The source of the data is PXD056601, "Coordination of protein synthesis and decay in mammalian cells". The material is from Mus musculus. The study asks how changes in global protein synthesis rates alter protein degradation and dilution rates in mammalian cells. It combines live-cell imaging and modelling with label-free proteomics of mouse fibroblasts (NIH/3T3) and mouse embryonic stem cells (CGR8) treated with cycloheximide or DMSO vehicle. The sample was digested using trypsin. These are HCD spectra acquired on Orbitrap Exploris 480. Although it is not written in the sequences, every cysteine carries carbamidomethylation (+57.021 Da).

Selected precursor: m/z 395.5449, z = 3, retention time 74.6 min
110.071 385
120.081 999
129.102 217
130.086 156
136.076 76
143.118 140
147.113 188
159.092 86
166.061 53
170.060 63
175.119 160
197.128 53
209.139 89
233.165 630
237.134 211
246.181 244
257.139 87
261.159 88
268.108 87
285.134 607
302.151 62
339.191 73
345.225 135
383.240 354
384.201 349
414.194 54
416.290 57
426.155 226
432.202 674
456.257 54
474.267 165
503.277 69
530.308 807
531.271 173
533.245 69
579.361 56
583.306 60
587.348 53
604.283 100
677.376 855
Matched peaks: 147.11 = y1 +K | 246.18 = y2 +V | 416.29 = y4 +GI | 426.16 = b3 +CQH | 129.10 = y1-18 | 130.09 = y1-17 | 302.15 = PFG internal | 110.07 = H immonium | 120.08 = F immonium
ID: CQHVPFGIVK
Certainty: 90%
Other contenders: none in contention
Modifications: only the fixed ones
Monoisotopic mass: 1183.6172 Da
Precursor mass error: -3.6 ppm
Explained intensity: 28%
Bond coverage: 4 of 9
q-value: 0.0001
Protein match: Probable arginine--tRNA ligase, mitochondrial (Rars2, Q3U186)
Organism: Mus musculus
Order taken from the database: C1-H3, V4-F6, G7-I8